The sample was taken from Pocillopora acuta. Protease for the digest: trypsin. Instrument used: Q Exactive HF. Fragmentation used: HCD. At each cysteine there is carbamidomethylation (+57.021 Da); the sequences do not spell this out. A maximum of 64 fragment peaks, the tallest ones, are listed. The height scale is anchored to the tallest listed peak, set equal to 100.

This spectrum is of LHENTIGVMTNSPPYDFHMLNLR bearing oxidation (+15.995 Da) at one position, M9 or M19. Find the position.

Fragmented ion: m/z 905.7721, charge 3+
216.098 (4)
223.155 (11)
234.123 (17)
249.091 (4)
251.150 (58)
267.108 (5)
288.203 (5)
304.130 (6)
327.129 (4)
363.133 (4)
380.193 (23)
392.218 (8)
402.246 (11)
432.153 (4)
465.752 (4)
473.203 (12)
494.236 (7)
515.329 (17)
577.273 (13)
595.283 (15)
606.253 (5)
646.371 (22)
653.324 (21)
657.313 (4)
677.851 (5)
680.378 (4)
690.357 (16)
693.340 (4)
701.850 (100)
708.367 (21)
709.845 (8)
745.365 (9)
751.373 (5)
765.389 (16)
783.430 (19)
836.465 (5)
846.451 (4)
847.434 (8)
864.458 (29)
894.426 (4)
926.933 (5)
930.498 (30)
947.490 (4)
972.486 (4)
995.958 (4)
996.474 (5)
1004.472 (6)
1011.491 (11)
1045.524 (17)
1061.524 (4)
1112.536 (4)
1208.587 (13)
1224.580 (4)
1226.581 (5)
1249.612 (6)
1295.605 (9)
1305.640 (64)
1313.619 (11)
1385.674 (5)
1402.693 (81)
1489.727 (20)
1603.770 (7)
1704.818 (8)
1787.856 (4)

So it is M9: LHENTIGVM(ox)TNSPPYDFHMLNLR. Evidence: y11(2+) at 701.850, y10 at 1305.640 and y11 at 1402.693. Fits M9. Does not fit M19.

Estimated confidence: 99%
Ions assigned:
- y2, 288.203
- y3, 402.246
- y4, 515.329
- y5, 646.371
- y6, 783.430
- y6(2+), 392.218
- y7, 930.498
- y7(2+), 465.752
- y8, 1045.524
- y9, 1208.587
- y10, 1305.640
- y10(2+), 653.324
- y11, 1402.693
- y11(2+), 701.850
- y12, 1489.727
- y12(2+), 745.365
- y13, 1603.770
- y14, 1704.818
- y17(2+), 1004.472
- b2, 251.150
- b3, 380.193
- b4, 494.236
- b5, 595.283
- b6, 708.367
- b7, 765.389
- b8, 864.458
- b9, 1011.491
- b10, 1112.536
- b11, 1226.581
- b12, 1313.619
- b12(2+), 657.313
- y11-NH3, 1385.674
- y11-NH3(2+), 693.340
- y15-CH4SO, 1787.856
- y17-NH3(2+), 995.958
- y21-NH3(2+), 1224.580
- b5-H2O, 577.273
- b6-H2O, 690.357
- b8-H2O, 846.451
- b8-NH3, 847.434
- b9-CH4SO, 947.490
- b12-CH4SO, 1249.612
- b12-H2O, 1295.605
- a2, 223.155
- a8, 836.465
- NT internal, 216.098
- M(ox)T internal, 249.091
- HE internal, 267.108
- GVM(ox) internal, 304.130
- M(ox)TN internal, 363.133
- PPYD internal, 473.203